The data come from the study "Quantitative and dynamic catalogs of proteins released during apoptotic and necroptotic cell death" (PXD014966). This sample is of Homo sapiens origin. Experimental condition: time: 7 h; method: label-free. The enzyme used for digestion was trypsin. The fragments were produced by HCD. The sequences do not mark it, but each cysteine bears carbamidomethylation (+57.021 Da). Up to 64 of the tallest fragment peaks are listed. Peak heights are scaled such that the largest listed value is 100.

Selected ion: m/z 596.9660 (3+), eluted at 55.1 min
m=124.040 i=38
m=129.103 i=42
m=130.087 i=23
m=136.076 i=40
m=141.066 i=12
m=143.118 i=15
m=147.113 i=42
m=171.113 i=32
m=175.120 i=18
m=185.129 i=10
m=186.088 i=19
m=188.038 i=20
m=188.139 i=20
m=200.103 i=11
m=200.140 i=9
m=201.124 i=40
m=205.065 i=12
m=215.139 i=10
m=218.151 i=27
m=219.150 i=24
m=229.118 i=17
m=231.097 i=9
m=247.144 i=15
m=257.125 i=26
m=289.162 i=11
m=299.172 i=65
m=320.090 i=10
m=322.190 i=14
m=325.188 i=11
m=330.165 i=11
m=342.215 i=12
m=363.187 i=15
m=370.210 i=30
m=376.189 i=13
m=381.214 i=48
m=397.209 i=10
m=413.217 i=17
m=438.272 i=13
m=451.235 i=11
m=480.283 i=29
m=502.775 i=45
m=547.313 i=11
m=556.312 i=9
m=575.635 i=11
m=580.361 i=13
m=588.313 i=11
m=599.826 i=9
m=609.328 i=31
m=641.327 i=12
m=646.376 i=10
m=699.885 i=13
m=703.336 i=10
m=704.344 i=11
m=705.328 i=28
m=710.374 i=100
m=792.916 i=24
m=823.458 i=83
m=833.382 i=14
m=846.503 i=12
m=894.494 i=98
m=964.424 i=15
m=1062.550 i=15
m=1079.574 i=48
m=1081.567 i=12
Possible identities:
1. GM(ox)DASLSHQSLVALSEK [90%]
Molecular formula: C74H125N21O28S
Theoretical neutral mass: 1787.8724 Da
Matched intensity: 17%
Bonds covered: 10 of 16
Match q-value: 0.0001
Species: Homo sapiens
Residues whose order the peaks leave open: G1-M2, S5-L6, H8-Q9, S10-L11, A13-L14, S15-E16
Peak labels: 147.113 (y1), 129.103 (y1-H2O), 792.916 (y15(2+)), 130.087 (y1-NH3), 363.187 (y3), 699.885 (y13(2+)), 141.066 (b2-CH4SO), 205.065 (b2), 846.503 (y8), 575.635 (precursor-CH4SO(3+)), 547.313 (y5), 320.090 (b3), 646.376 (y6), 556.312 (y10(2+)), 599.826 (y11(2+))